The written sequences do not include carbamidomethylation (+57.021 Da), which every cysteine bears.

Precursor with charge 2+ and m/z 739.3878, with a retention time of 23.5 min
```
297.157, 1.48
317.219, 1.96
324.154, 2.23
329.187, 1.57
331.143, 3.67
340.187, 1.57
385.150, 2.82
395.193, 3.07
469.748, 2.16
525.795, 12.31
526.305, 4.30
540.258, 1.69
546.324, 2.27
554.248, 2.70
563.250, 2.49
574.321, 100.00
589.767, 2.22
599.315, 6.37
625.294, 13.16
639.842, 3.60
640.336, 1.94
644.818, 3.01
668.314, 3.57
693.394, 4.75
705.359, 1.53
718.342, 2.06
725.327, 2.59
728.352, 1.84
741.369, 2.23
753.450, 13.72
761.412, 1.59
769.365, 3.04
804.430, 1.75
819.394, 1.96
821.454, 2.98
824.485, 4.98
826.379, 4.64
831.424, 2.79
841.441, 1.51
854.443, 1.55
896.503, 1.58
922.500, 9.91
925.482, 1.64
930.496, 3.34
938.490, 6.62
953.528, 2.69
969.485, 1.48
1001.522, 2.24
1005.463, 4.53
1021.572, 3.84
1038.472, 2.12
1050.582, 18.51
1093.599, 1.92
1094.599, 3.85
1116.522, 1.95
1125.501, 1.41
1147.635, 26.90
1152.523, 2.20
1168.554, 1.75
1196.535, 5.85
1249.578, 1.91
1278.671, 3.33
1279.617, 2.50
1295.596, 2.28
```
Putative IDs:
#1 AQMPPEAPPELVAK - very strong, 99%
Modified residues: none | Molecular formula: C66H108N16O20S | Monoisotopic mass: 1476.7647 Da | Explained intensity: 57% | Bond coverage: 7 of 13 | Precursor neutral mass: 1476.761 Da
Labelled peaks:
317.219,y3
324.154,PPE internal
331.143,b3
340.187,PEL internal
395.193,PPEA internal
525.795,y10^2
574.321,y11^2
639.842,y12^2
725.327,b7
753.450,y7
824.485,y8
953.528,y9
1050.582,y10
1147.635,y11
1278.671,y12

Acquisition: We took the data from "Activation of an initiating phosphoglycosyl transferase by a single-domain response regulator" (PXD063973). Material from Myxococcus xanthus DK 1622 was analysed. Conditions of this sample: strain: DK1622 background; material: cells. Digestion enzyme: trypsin. MS instrument: Orbitrap Exploris 480 | fragmentation: HCD.